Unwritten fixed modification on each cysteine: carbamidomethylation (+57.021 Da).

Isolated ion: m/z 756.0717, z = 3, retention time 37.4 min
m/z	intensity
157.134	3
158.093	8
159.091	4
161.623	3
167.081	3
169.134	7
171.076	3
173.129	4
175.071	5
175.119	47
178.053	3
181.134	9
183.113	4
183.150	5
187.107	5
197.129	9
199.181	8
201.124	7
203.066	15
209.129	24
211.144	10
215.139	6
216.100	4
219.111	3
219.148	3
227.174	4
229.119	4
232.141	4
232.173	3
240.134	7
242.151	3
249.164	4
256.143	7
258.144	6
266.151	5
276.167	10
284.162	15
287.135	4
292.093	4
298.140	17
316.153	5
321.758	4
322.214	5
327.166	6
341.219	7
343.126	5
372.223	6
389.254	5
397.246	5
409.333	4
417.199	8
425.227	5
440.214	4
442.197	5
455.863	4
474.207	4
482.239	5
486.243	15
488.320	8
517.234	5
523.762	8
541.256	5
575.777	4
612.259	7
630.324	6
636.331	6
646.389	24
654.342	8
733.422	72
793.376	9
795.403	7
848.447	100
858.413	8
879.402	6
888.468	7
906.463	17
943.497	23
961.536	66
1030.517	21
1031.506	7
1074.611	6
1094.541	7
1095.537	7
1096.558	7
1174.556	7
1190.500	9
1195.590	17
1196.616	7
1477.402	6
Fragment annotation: 175.119 (y1 +R); 276.167 (y2 +T); 389.254 (y3 +I); 488.320 (y4 +V); 646.389 (y6 +GT); 733.422 (y7 +S); 848.447 (y8 +D); 961.536 (y9 +I); 1074.611 (y10 +I); 211.144 (b2 +LP); 397.246 (b4 +VS); 906.463 (b9); 158.093 (y1-NH3); 372.223 (y3-NH3); 654.342 (b7-H2O); 183.150 (a2); 169.134 (int PV-CO); 173.129 (int TV-CO); 175.071 (int SS); 183.113 (int TV-H2O); 187.107 (int VS); 197.129 (int PV); 199.181 (int II-CO); 201.124 (int TV); 203.066 (int DS); 215.139 (int IT); 216.100 (int TGG); 227.174 (int II); 229.119 (int ID); 240.134 (int GTV-H2O); 242.151 (int GAI); 258.144 (int GTV); 266.151 (int PVS-H2O); 284.162 (int PVS); 287.135 (int TGGA); 298.140 (int IDS-H2O); 316.153 (int IDS)
Candidate: LPVSSSTFSTGGAIIDSGTVITR - 99%
Modified residues: none | Formula: C98H164N26O35 | Intensity explained: 60% | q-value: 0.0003 | Neutral mass: 2265.193 Da

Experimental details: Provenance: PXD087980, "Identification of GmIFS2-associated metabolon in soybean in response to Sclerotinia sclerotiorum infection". Taxon: Glycine max. Recorded for this sample: strain: Williams 82; material: stem; genotype: GmIFS2-YFP transgenic; treatment: Sclerotinia sclerotiorum infection; extract: anti-GFP co-immunoprecipitation. For digestion, trypsin was used. The instrument in this experiment was Q Exactive.